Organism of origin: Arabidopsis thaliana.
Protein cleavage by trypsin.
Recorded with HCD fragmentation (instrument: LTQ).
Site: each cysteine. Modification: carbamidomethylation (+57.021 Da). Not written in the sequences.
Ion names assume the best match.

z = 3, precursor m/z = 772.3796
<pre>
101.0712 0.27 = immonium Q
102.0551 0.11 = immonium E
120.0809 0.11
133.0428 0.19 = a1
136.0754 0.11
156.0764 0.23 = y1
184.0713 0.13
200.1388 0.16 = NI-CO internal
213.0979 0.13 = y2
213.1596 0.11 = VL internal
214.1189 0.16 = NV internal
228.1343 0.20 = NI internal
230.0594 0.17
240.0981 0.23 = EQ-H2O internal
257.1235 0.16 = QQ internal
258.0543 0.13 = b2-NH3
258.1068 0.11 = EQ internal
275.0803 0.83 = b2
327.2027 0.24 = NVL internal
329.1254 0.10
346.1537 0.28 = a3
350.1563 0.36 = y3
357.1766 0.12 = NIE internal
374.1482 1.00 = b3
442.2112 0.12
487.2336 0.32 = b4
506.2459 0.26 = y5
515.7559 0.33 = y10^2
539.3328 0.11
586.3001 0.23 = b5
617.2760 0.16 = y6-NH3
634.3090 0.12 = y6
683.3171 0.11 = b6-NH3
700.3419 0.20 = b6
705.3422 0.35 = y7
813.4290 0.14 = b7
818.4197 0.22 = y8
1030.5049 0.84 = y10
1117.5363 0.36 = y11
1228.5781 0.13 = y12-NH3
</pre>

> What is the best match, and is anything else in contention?
1) CNVLVNIEQQSPDIAQGVHGH	99%

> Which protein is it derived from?
S-adenosylmethionine synthase 3 (METK3, Q9SJL8), residues 90 to 110.

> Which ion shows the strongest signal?
m/z 374.1482 is b3: the first 3 residues (CNV), charge 1+.

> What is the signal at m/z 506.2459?
m/z 506.2459 is due to y5, that is, the last 5 residues (GVHGH), charge 1+.